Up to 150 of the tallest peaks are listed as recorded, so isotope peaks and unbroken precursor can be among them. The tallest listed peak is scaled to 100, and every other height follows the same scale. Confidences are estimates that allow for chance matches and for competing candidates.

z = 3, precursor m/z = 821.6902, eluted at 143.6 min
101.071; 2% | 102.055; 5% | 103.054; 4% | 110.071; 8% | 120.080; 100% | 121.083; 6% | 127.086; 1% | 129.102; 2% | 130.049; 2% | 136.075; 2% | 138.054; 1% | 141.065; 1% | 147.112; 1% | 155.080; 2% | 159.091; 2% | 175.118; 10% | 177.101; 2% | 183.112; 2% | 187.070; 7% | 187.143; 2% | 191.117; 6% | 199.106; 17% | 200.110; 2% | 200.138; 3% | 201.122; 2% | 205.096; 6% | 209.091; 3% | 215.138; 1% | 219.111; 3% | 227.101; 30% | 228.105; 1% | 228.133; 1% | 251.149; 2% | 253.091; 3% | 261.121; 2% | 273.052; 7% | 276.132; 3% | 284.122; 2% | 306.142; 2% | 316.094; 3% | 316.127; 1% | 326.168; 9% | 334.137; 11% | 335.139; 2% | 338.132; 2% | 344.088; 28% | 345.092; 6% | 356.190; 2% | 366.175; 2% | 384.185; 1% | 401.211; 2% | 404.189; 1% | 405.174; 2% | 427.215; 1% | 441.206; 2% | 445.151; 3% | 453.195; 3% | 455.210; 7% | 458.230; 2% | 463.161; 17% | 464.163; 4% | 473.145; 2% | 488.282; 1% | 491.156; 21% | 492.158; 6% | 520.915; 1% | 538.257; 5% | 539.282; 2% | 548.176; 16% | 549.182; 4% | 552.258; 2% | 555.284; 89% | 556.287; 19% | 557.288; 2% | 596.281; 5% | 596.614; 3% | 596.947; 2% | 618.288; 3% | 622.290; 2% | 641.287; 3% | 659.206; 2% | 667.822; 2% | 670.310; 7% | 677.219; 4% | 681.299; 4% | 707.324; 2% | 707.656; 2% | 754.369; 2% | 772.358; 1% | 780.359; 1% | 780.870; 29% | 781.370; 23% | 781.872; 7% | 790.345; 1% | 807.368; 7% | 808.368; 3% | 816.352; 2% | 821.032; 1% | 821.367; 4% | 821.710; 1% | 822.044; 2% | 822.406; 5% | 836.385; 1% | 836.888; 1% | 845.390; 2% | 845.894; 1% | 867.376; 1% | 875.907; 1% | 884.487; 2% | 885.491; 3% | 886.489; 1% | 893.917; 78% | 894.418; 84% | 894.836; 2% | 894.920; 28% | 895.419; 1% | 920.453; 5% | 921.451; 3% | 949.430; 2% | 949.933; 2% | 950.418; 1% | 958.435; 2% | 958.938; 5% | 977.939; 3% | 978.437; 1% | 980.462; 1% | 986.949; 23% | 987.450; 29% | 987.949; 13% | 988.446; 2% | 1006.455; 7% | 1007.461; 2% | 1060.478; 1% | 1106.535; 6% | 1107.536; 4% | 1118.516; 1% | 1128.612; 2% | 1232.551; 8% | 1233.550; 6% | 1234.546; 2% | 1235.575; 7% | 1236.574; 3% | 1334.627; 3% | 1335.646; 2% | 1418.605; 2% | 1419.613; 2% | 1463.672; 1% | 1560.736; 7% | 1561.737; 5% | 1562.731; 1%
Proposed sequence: C[Pyro-carbamidomethyl]EAFGEPEPEVEWLHDPGPER, medium
Neutral mass: 2462.049 Da
Matched peaks:
175.118 → y1
401.211 → y3
458.230 → y4
555.284 → y5
670.310 → y6
807.368 → y7
404.189 → y7 2+
920.453 → y8
1106.535 → y9
1235.575 → y10
618.288 → y10 2+
1334.627 → y11
667.822 → y11 2+
1463.672 → y12
1560.736 → y13
780.870 → y13 2+
845.390 → y14 2+
893.917 → y15 2+
958.435 → y16 2+
986.949 → y17 2+
1060.478 → y18 2+
707.324 → y18 3+
273.052 → b2
344.088 → b3
491.156 → b4
548.176 → b5
677.219 → b6
384.185 → y3-NH3
441.206 → y4-NH3
538.257 → y5-NH3
790.345 → y7-NH3
772.358 → y13-NH3 2+
836.385 → y14-H2O 2+
949.430 → y16-H2O 2+
977.939 → y17-H2O 2+
473.145 → b4-H2O
659.206 → b6-H2O
316.094 → a3
463.161 → a4
127.086 → internal-PG-CO
155.080 → internal-PG
177.101 → internal-FG-CO
187.070 → internal-GE
191.117 → internal-AF-CO
199.106 → internal-EP-CO
205.096 → internal-FG
209.091 → internal-EP-H2O
219.111 → internal-AF
227.101 → internal-EP
251.149 → internal-LH
253.091 → internal-HD
276.132 → internal-AFG
284.122 → internal-GEP
316.127 → internal-EW
326.168 → internal-PEV
334.137 → internal-FGE
366.175 → internal-LHD
405.174 → internal-EAFG
453.195 → internal-EPEP
455.210 → internal-EPEV
552.258 → internal-PEPEV
641.287 → internal-PEVEW
681.299 → internal-PEPEVE
754.369 → internal-PEVEWL
102.055 → immonium E
110.071 → immonium H
120.080 → immonium F
159.091 → immonium W
121.083 → immonium F iso1
200.110 → internal-EP-CO iso1
228.105 → internal-EP iso1
335.139 → internal-FGE iso1
345.092 → b3 iso1
464.163 → a4 iso1
492.158 → b4 iso1
549.182 → b5 iso1
556.287 → y5 iso1
557.288 → y5 iso2
707.656 → y18 3+ iso1
781.370 → y13 2+ iso1
781.872 → y13 2+ iso2
808.368 → y7 iso1
836.888 → y14-H2O 2+ iso1
845.894 → y14 2+ iso1
894.418 → y15 2+ iso1
894.920 → y15 2+ iso2
895.419 → y15 2+ iso3
921.451 → y8 iso1
949.933 → y16-H2O 2+ iso1
958.938 → y16 2+ iso1
978.437 → y17-H2O 2+ iso1
987.450 → y17 2+ iso1
987.949 → y17 2+ iso2
988.446 → y17 2+ iso3
1107.536 → y9 iso1
1236.574 → y10 iso1
1561.737 → y13 iso1
1562.731 → y13 iso2

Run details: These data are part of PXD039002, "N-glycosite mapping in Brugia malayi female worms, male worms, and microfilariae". Sample origin: Brugia malayi. Worm lysis in SDS/DTT, FASP trypsin digestion, optional Fbs1-GYR N-glycopeptide enrichment, PNGase F deglycosylation in 18O water; nanoLC C18 (Aurora 25 cm) 180 min gradient, Q Exactive, top-10 stepped-energy HCD, technical triplicates. Peptides were produced with trypsin as the protease. Recorded on Q Exactive.